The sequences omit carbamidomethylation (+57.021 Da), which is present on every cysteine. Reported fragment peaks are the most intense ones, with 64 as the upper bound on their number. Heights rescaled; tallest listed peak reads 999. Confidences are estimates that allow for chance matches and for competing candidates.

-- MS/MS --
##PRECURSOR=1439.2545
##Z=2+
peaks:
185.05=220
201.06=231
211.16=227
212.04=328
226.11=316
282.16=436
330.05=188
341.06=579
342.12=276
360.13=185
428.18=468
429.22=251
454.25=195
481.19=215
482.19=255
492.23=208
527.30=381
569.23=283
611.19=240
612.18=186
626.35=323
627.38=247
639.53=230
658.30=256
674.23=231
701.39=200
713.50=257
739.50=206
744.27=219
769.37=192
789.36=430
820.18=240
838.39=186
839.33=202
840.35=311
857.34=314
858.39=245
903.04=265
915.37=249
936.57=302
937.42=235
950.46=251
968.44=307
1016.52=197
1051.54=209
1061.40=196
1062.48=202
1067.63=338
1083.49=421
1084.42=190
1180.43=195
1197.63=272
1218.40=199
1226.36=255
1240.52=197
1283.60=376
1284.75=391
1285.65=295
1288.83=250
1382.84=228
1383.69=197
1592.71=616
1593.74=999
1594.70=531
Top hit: VTVEPQDSGTSALPLVSLFFYVVTDGK[Label:13C(6)15N(2)]
Conf.: 99%
Lower-ranked matches: none in contention
Molecular formula: C126[13C]6H205N27[15N]2O42 | Calculated mass: 2876.4939 Da | Matched intensity: 28% | Bond coverage: 11 of 26 | Taxon: Homo sapiens
Peaks accounted for: 201.06 (b2), 212.04 (y2), 282.16 (b3-H2O), 428.18 (y4), 527.30 (y5), 626.35 (y6), 769.37 (b7), 789.36 (y7), 838.39 (b8-H2O), 839.33 (b8-NH3), 936.57 (y8), 1083.49 (y9), 1283.60 (y11), 1382.84 (y12 or b14), 1592.71 (y14)

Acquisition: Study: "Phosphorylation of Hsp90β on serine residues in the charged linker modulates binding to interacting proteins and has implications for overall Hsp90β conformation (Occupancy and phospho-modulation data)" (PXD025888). Taxon: Homo sapiens. Spectra were acquired on Orbitrap Fusion. Fragment m/z values are accurate only to about 0.5.